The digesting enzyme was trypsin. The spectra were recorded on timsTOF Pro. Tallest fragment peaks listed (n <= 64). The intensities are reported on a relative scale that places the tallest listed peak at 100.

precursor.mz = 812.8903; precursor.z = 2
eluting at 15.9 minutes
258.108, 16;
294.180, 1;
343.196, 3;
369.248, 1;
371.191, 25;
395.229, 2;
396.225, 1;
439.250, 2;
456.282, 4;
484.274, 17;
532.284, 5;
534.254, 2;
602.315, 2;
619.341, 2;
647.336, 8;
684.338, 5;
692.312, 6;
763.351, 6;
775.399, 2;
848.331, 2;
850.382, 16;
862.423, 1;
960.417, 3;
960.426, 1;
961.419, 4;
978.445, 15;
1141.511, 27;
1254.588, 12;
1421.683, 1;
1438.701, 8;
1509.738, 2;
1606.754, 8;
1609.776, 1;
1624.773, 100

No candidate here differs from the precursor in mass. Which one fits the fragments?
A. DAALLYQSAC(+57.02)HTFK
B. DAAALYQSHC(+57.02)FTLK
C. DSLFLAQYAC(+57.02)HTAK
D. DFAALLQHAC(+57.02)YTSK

DAALLYQSAC(+57.02)HTFK (A). Matched fragment ions of the b and y series: 18 for A, 4 for B, 5 for C and 1 for D.

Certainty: very strong
Interpreted peaks: 294.180 y2; 395.229 y3; 532.284 y4; 692.312 y5; 763.351 y6; 850.382 y7; 978.445 y8; 1141.511 y9; 1254.588 y10; 684.338 y11++; 1438.701 y12; 1509.738 y13; 258.108 b3; 371.191 b4; 484.274 b5; 647.336 b6; 775.399 b7; 862.423 b8; 960.426 y8-H2O; 961.419 y8-NH3; 1421.683 y12-NH3; 343.196 a4; 456.282 a5; 619.341 a6; 1624.773 precursor; 369.248 internal-AALL